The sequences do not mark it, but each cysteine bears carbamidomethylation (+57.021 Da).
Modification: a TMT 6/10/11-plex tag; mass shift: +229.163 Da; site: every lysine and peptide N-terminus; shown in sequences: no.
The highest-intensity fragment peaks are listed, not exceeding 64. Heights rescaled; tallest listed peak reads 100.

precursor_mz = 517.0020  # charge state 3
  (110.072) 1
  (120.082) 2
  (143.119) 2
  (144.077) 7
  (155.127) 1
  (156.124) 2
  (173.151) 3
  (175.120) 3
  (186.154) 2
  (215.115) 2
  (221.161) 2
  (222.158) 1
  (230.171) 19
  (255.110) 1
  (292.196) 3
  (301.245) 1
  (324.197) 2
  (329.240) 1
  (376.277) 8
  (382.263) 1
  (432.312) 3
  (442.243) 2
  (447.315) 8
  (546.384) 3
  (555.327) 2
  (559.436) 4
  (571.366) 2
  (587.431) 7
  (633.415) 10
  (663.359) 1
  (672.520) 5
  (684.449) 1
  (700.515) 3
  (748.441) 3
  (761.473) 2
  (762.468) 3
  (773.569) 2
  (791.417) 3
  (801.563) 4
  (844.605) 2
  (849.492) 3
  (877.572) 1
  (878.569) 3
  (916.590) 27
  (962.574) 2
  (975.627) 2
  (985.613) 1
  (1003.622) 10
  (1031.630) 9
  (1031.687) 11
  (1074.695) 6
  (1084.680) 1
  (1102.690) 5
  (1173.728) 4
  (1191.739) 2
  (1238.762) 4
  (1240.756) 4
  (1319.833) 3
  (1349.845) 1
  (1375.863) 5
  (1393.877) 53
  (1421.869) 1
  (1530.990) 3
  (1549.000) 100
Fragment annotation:
y1	376.277
y2	447.315
y3	546.384
y4	633.415
y5	748.441
y6	849.492
y7	962.574
b1	587.431
b2	700.515
b3	801.563
b4	916.590
b5	1003.622
b6	1102.690
b7	1173.728
b5-H2O	985.613
b6-H2O	1084.680
a1	559.436
a2	672.520
a3	773.569
a5	975.627
a6	1074.695
parent	1549.000
intact tag	230.171
Best match: KITDSVAK
P(correct): 0.99
Also possible: n/a
Modified residues: only the fixed ones | Chemical formula: C61[13C]12H128N13[15N]3O19 | Calculated monoisotopic mass: 1547.9855 Da | Precursor mass error: -0.9 ppm | Explained intensity: 60% | Protein's organism: Cupriavidus necator | Observed mass: 1547.984 Da | Residues whose order the peaks leave open: none

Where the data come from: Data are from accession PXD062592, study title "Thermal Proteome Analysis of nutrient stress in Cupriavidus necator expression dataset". Material from Cupriavidus necator H16 was analysed. Sample details: strain: H16; material: cells. Protein digestion was performed with trypsin. MS instrument: Q Exactive. These are deconvoluted peaks, so an ion of higher charge, the precursor included, can appear at its 1+ m/z.